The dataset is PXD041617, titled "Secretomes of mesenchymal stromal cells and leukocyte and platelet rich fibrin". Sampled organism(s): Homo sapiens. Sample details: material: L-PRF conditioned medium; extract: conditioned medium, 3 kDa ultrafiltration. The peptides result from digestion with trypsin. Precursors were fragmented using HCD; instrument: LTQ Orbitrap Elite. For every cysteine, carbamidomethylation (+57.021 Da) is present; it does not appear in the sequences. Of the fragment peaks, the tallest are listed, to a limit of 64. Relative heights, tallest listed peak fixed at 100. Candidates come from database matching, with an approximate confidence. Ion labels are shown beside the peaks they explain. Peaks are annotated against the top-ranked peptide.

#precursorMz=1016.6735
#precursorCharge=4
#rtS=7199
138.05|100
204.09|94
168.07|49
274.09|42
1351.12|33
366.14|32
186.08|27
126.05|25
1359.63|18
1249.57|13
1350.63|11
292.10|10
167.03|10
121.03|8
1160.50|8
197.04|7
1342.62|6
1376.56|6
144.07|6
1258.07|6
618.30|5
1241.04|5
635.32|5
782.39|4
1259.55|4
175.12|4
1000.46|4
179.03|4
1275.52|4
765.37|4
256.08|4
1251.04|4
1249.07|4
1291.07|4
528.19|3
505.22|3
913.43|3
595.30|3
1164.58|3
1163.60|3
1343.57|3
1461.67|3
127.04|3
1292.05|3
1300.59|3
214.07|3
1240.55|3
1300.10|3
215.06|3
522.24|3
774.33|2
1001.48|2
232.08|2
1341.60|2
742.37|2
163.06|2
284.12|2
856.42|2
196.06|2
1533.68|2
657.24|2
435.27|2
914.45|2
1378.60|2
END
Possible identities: no peptide assigned
Neutral mass: 4062.665 Da